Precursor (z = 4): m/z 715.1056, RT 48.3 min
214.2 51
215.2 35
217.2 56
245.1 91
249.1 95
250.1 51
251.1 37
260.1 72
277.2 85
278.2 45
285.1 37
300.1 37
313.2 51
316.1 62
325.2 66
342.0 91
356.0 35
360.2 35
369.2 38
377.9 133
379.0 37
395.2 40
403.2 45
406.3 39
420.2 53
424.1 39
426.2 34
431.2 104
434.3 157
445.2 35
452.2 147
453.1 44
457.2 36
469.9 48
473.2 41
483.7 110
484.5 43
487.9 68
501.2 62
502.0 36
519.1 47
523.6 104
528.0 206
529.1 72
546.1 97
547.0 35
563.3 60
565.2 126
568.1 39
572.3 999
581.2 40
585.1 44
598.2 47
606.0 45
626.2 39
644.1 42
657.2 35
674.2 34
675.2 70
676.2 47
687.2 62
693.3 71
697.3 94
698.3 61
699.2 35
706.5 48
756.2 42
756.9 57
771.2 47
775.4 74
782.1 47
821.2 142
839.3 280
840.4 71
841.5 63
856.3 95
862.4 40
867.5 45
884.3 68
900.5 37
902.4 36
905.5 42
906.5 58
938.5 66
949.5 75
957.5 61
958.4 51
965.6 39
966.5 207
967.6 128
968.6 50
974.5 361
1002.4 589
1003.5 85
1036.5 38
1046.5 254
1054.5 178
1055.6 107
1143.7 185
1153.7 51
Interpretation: RFIAHELVPFADDEYPTYQIGYGR
Conf.: very high, 99%
PTMs: none | Calculated monoisotopic mass: 2856.3871 Da | Share of listed intensity explained: 31% | Bond coverage: 11 of 23 | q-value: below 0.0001 | Protein: Uncharacterized protein YjcH (yjcH, O31630) | Position in protein: 100-123 | Neutral mass: 2856.393 Da
Ion assignments: 245.1 -> b4++, 377.9 -> b6++, 434.3 -> b7++, 452.2 -> y4, 453.1 -> y4 isotope, 483.7 -> b8++, 528.0 -> y9++, 565.2 -> y5, 693.3 -> y6, 821.2 -> b14++, 839.3 -> y7-NH3, 840.4 -> y7-NH3 isotope, 856.3 -> y7, 867.5 -> b7, 902.4 -> b15++, 949.5 -> b8-NH3, 957.5 -> y8, 966.5 -> b8, 967.6 -> b8 isotope, 1046.5 -> b9-NH3, 1054.5 -> y9, 1055.6 -> y9 isotope

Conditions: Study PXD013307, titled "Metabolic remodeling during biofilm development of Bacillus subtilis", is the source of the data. The sample originates from Bacillus subtilis subsp. subtilis NCIB 3610 = ATCC 6051 = DSM 10. The digesting enzyme was trypsin. Acquired with HCD fragmentation. Expect fragment mass errors of up to 0.5 m/z.